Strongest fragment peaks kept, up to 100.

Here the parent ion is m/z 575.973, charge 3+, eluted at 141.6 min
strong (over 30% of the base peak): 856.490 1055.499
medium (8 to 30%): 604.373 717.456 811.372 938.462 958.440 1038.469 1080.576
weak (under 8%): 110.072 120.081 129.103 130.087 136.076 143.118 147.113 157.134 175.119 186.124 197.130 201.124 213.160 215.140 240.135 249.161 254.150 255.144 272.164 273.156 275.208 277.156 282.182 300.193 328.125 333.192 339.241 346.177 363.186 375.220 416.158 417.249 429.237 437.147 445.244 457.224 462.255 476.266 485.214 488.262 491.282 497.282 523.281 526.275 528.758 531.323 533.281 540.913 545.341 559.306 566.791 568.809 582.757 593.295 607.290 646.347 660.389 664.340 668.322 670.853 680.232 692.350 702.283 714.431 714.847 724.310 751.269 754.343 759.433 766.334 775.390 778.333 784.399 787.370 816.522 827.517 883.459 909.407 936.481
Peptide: AILTSGKPFGFGW(+31.99)NAK 35%
Neutral mass: 1724.897 Da
Fragment annotation:
ion	m/z
y1	147.113
y5	607.290
y6	754.343
y7	811.372
y8	958.440
y9	1055.499
y13^2+	714.847
y1-H2O	129.103
y1-NH3	130.087
y2-NH3	201.124
y9-NH3	1038.469
a2	157.134
internal SGK-H2O	255.144
internal SGK	273.156
internal PFGFGW(+31.99)	724.310
immonium F	120.081

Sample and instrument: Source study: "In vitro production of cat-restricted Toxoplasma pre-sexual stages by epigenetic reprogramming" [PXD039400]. Organisms in this study: Homo sapiens and Toxoplasma gondii RH. Sample conditions: strain: RH AP2XII-1 mAID / AP2XI-2 mAID; material: infected human foreskin fibroblast cells; genotype: AP2XII-1 and AP2XI-2 conditional double knockdown (auxin-inducible degron); treatment: indole-3-acetic acid (AP2 depletion); time: 48 h; medium: DMEM with 10% fetal bovine serum. enzyme=trypsin. Instrument | Q Exactive HF.